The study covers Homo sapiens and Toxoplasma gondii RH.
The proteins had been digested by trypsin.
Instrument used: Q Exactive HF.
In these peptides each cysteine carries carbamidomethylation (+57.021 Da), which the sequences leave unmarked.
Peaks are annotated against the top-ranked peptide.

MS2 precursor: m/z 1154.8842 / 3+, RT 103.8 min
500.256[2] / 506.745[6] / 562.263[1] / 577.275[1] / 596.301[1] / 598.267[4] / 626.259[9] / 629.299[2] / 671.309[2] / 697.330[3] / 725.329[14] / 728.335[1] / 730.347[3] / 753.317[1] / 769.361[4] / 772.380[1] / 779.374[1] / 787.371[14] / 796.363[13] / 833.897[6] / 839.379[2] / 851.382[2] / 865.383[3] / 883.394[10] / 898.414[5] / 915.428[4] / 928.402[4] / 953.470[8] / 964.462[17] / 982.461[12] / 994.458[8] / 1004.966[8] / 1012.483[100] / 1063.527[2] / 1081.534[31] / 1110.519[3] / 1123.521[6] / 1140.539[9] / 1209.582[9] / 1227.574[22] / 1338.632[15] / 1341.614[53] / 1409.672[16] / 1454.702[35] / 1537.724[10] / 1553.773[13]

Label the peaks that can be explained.
y4 (500.256), y5 (629.299), y6 (730.347), y7 (787.371), y8 (915.428), y9 (1012.483), y9^2 (506.745), y10 (1140.539), y11 (1227.574), y12 (1341.614), y12^2 (671.309), y13 (1454.702), y14 (1553.773), b5 (626.259), b6 (725.329), b7 (796.363), b8 (883.394), b9 (982.461), b10 (1081.534), b12 (1209.582), b13 (1338.632), b14 (1409.672), b15 (1537.724), b15^2 (769.361), b16^2 (833.897), b17^2 (898.414), b19^2 (1004.966), y9-18 (994.458), y10-17 (1123.521), y10-17^2 (562.263), b8-18 (865.383), b9-18 (964.462), b10-18 (1063.527), b12-18^2 (596.301), a5 (598.267), a6 (697.330)

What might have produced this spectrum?
IMEDHVASVVAGEAQEENVINSQPQGTETSHR
Conf.: 0.99

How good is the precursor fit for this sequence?
With a calculated m/z of 1154.8779, the error comes to +5.5 ppm.

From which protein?
Dense granule protein GRA14 (BN1205_091840, B6KF82, Toxoplasma gondii), residues 232 to 263.